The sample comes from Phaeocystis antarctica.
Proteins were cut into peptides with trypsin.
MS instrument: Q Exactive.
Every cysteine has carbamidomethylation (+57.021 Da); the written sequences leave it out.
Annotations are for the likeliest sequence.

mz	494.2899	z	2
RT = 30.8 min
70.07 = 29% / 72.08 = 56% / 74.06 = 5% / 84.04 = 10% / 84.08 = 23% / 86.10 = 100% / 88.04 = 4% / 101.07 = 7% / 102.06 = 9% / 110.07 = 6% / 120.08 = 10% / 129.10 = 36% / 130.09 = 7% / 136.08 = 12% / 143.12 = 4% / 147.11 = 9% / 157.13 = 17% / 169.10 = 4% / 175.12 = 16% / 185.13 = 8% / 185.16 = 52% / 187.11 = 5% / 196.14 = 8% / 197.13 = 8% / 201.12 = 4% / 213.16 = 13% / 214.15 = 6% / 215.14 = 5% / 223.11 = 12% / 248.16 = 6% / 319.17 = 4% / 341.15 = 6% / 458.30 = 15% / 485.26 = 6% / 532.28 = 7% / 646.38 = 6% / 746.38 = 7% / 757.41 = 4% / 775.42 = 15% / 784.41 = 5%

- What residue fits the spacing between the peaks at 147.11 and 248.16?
  The step is 101.05; threonine (T) has residue mass 101.05 and matches it.

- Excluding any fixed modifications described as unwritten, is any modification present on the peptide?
  No, nothing to report.

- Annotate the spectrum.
  * 86.10 = Imm-L/I
* 72.08 = Imm-V
* 185.16 = a_2+
* 129.10 = y_1-H2O+
* 70.07 = Imm-P
* 84.08 = Imm-K-NH3
* 458.30 = y_4+
* 775.42 = y_7+
* 213.16 = b_2+
* 84.04 = Imm-E-H2O
* 147.11 = y_1+
* 102.06 = Imm-E
* 197.13 = int(LT-H2O)
* 130.09 = y_1-NH3+
* 248.16 = y_2+
* 646.38 = y_6+
* 74.06 = Imm-T
* 215.14 = int(LT)
* 757.41 = y_7-H2O+

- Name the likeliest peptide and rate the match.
  * LVESTPLTK (0.99)

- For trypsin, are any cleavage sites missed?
  None.

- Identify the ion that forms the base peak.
  The ion Imm-L/I accounts for m/z 86.10: the immonium ion of leucine or isoleucine.